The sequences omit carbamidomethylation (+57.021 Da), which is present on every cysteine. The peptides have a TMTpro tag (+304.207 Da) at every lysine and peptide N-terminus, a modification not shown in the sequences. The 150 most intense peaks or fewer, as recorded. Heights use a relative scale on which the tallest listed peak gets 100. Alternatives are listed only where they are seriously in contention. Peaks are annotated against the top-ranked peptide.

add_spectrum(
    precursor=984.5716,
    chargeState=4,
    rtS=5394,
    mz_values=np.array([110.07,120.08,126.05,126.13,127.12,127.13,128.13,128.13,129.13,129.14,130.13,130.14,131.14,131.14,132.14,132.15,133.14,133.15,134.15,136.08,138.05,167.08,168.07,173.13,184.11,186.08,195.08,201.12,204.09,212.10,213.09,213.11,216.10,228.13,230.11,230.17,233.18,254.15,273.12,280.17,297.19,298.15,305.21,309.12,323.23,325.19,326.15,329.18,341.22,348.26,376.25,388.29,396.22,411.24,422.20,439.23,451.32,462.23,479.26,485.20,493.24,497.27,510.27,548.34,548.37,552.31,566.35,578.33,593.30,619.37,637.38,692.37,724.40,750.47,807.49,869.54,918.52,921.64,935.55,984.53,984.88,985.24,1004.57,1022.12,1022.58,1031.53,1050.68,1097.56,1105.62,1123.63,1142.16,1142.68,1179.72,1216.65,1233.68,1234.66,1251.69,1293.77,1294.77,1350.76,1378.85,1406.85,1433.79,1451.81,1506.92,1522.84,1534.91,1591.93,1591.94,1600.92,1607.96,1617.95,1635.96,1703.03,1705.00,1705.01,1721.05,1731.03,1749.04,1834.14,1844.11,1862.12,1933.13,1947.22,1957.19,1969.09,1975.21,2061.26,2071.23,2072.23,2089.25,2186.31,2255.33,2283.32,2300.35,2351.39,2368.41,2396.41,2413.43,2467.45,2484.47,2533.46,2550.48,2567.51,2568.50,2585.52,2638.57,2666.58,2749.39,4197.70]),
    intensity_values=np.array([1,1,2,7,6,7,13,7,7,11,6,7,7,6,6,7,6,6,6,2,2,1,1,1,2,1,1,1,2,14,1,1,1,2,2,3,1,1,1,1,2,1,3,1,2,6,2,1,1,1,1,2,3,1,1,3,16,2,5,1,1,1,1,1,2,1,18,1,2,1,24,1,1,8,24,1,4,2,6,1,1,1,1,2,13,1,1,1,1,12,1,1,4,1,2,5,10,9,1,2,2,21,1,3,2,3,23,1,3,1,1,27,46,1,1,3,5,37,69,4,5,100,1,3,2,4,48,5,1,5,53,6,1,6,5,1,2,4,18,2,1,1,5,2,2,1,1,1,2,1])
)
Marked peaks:
reporter 126.13
reporter 127.12
reporter 127.13
reporter 128.13
reporter 128.13
reporter 129.13
reporter 129.14
reporter 130.13
reporter 130.14
reporter 131.14
reporter 131.14
reporter 132.14
reporter 132.15
reporter 133.14
reporter 133.15
reporter 134.15
TV-CO internal 173.13
NP-CO internal 184.11
TV internal 201.12
NP internal 212.10
NP internal isotope 213.11
SQ internal 216.10
NI internal 228.13
QT internal 230.11
SQG internal 273.12
whole tag 305.21
INP internal 325.19
NPN internal 326.15
TVQ internal 329.18
LIN internal 341.22
a1+ 348.26
b1+ 376.25
PNIA internal 396.22
INPN internal 439.23
y1+ 451.32
PNIAT internal 497.27
y2-H2O+ 548.34
y2+ 566.35
y3-H2O+ 619.37
y3+ 637.38
y4+ 750.47
y5+ 807.49
y6-NH3+ 918.52
b3+ 921.64
y6+ 935.55
y7-H2O+ 1004.57
y7+ 1022.58
b4+ 1050.68
y8-H2O+ 1105.62
y8+ 1123.63
b15-NH3++ 1142.16
b5+ 1179.72
y9-H2O+ 1233.68
y9-NH3+ 1234.66
y9+ 1251.69
b6+ 1293.77
b6+ isotope 1294.77
y10+ 1350.76
a7+ 1378.85
b7+ 1406.85
y11-H2O+ 1433.79
y11+ 1451.81
a8+ 1506.92
y12+ 1522.84
b8+ 1534.91
a9+ 1607.96
b9-H2O+ 1617.95
b9+ 1635.96
a10+ 1721.05
b10-H2O+ 1731.03
b10+ 1749.04
a11+ 1834.14
b11-H2O+ 1844.11
b11+ 1862.12
a12+ 1947.22
b12-H2O+ 1957.19
b12+ 1975.21
a13+ 2061.26
b13-H2O+ 2071.23
b13-NH3+ 2072.23
b13+ 2089.25
b14+ 2186.31
b15-NH3+ 2283.32
b15+ 2300.35
b16-NH3+ 2396.41
b16+ 2413.43
b17-NH3+ 2467.45
b17+ 2484.47
b18-H2O+ 2567.51
b18-H2O+ isotope 2568.50
b18+ 2585.52
b19-H2O+ 2666.58
Possible identities:
1. ALKEENIQTLLINPNIATVQTSQGLADK	almost certain
Mods: only the fixed ones | Molecular formula: C155[13C]21H299N39[15N]6O54 | Calculated monoisotopic mass: 3934.2561 Da | Precursor error: +0.3 ppm | Intensity explained: 90% | Bonds covered: 26 of 27 | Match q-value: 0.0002 | Protein match: Multifunctional protein CAD (Cad, A0A8I5ZMM2) | Neutral mass: 3934.257 Da

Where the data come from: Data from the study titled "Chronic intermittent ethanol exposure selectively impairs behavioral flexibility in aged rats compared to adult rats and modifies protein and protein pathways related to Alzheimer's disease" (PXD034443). Sampled organism(s): Rattus norvegicus. Experimental condition: material: hippocampus; time: young adult (8 weeks old at start); tmt mix: ethanol gavage and water gavage rats; fraction: 11. Proteolytic enzyme: trypsin. These spectra were measured on Q Exactive HF.